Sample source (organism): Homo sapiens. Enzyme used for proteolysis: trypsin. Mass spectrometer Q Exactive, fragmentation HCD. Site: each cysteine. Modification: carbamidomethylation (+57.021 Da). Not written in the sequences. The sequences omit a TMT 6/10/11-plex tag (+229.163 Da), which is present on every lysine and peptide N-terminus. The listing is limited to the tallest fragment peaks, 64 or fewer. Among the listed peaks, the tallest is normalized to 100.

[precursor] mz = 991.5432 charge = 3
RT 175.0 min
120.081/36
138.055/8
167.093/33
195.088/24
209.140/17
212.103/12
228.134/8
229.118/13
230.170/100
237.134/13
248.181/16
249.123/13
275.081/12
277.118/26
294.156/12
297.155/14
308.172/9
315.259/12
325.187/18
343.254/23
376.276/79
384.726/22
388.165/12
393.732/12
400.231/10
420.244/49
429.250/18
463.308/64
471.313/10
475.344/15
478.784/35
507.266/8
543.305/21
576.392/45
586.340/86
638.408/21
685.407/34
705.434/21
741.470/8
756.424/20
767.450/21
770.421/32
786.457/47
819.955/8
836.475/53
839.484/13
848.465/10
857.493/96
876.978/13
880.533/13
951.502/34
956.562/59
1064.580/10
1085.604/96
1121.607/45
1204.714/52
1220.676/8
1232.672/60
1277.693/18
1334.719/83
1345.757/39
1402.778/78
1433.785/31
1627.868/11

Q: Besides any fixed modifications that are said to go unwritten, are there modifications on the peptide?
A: The answer is no.

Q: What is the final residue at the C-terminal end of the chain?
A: Lysine [K].

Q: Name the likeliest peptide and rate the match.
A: LGADVTAVEFLGHVGGVGIDMEISK (confident)

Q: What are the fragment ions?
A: {"immonium F": 120.081, "int(GH-CO)": 167.093, "int(GH)": 195.088, "int(HV-CO)": 209.140, "int(VE)": 229.118, "whole tag": 230.170, "int(HV)": 237.134, "int(EF-CO)": 249.123, "int(EF)": 277.118, "int(GHV)": 294.156, "int(LGH)": 308.172, "a1+": 315.259, "b1+": 343.254, "y1+": 376.276, "y2+": 463.308, "b3+": 471.313, "y3+": 576.392, "b4+": 586.340, "b5+": 685.407, "y4+": 705.434, "b13++": 770.421, "b6+": 786.457, "b14++": 819.955, "y5+": 836.475, "b7-H2O+": 839.484, "b15++": 848.465, "b7+": 857.493, "b16++": 876.978, "y6+": 951.502, "b8+": 956.562, "y7+": 1064.580, "b9+": 1085.604, "y8+": 1121.607, "y9+": 1220.676, "b10+": 1232.672, "y10+": 1277.693, "y11+": 1334.719, "b11+": 1345.757, "b12+": 1402.778, "y12+": 1433.785, "y14+": 1627.868}

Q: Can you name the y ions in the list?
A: y1, y2, y3, y4, y5, y6, y7, y8, y9, y10, y11, y12 and y14.

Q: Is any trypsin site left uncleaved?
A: Count: 0.

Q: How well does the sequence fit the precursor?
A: Since the calculated m/z is 991.5438, the error works out to -0.6 ppm.